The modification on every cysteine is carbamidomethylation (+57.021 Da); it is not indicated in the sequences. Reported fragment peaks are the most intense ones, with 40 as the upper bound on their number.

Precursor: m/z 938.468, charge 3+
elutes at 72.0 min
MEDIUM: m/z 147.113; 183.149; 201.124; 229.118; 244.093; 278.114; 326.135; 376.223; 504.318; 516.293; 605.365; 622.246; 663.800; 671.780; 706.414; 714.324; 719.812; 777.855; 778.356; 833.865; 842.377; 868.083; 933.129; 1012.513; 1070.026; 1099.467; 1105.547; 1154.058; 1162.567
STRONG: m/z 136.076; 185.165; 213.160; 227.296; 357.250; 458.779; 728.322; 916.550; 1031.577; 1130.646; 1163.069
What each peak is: immonium Y at 136.076 | y1 at 147.113 | a2 at 185.165 | EV-CO internal at 201.124 | b2 at 213.160 | EV internal at 229.118 | NE internal at 244.093 | YN internal at 278.114 | y3 at 357.250 | b3 at 376.223 | y8++ at 458.779 | y4 at 504.318 | y9++ at 516.293 | y5 at 605.365 | y6 at 706.414 | y8 at 916.550 | y18++ at 1012.513 | y9 at 1031.577 | y19++ at 1070.026 | b10 at 1099.467 | y20++ at 1105.547 | y10 at 1130.646 | y21-NH3++ at 1154.058 | y21++ at 1162.567 | y21++ isotope at 1163.069
Rank 1: IVYNNADGTEINEVEVDPITTFPLK + a sodium ion in place of a proton (+21.982 Da) (site open)
Chance of being right: 0.90
Source protein: Collagen alpha-1(XIV) chain (COL14A1, Q05707) | Organism: Homo sapiens | Observed mass: 2812.382 Da

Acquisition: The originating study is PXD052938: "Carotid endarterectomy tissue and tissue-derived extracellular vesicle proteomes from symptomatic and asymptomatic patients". The sample originates from Homo sapiens. Enzyme used for proteolysis: trypsin. Data were collected with HCD fragmentation on Orbitrap Exploris 480.